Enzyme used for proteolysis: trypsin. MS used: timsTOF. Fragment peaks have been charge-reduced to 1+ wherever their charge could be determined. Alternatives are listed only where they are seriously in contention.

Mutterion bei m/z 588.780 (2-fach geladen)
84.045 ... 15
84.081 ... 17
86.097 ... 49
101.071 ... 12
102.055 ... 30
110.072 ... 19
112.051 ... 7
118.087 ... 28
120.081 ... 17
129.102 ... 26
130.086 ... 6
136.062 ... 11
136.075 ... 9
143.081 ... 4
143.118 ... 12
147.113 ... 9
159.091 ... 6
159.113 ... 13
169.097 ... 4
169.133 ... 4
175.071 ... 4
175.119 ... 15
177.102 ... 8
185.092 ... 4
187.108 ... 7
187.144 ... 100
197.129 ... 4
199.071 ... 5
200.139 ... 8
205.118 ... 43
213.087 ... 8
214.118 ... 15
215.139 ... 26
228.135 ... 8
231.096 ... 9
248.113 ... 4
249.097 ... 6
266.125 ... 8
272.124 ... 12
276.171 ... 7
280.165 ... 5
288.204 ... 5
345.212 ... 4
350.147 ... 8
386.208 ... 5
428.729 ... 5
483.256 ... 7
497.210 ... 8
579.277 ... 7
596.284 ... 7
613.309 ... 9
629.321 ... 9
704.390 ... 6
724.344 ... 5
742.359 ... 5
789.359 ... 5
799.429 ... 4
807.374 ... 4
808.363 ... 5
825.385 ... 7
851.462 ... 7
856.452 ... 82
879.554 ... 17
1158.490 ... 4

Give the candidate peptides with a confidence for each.
QHTFVETESV
Assignment confidence: 99%
Close rivals: n/a

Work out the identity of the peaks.
84.045 imm. E-H2O
101.071 a1
102.055 imm. E
110.072 imm. H
118.087 y1
120.081 imm. F
187.108 y2-H2O
205.118 y2
248.113 b2-H2O
249.097 b2-NH3
266.125 b2
350.147 b3-NH3
497.210 b4-NH3
596.284 b5-NH3
613.309 b5
724.344 b6-H2O
742.359 b6
825.385 b7-H2O

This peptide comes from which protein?
Coatomer subunit delta (Arcn1, Q5XJY5), residues 45 to 54.

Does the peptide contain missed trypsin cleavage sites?
Zero.